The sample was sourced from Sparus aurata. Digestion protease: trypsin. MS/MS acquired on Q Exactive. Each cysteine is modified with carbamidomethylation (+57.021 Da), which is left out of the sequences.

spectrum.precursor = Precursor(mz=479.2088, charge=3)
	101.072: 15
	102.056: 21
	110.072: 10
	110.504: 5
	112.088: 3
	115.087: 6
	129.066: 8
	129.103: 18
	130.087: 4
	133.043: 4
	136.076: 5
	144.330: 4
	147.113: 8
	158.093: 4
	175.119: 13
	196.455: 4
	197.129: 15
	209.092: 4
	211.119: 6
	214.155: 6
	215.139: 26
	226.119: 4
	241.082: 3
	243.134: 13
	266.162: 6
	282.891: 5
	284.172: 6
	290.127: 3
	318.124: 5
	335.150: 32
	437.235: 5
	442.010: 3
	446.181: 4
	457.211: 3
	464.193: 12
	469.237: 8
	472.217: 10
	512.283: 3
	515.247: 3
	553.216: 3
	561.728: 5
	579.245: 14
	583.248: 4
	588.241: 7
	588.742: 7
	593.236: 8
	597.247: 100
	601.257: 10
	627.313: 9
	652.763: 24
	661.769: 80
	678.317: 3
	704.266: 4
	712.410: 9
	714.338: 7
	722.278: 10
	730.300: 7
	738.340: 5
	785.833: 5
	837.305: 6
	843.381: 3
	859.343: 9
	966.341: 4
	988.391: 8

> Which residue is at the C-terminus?
R (arginine).

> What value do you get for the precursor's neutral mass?
Take the m/z, subtract 1.00728, multiply what remains by 3, and you get 1434.605 Da.

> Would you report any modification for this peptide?
No.

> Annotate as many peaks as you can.
175.12,y1
335.15,y2
464.19,y3
593.24,y4
722.28,y5
837.31,y6
966.34,y7
561.73,y8++
597.25,y9++
661.77,y10++
243.13,b2
714.34,b6
843.38,b7
158.09,y1-NH3
318.12,y2-NH3
446.18,y3-H2O
704.27,y5-H2O
553.22,y8-NH3++
588.24,y9-H2O++
652.76,y10-H2O++
215.14,a2
472.22,int(ARED)
102.06,immonium E
112.09,immonium R-NH3
133.04,immonium C(cam)
588.74,y9-H2O++ isotope

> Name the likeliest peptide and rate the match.
LEAREDEEECR
ID confidence: confident

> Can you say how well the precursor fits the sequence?
The error is 0.0 ppm relative to the theoretical m/z of 479.2088.

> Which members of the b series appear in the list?
b2, b6 and b7.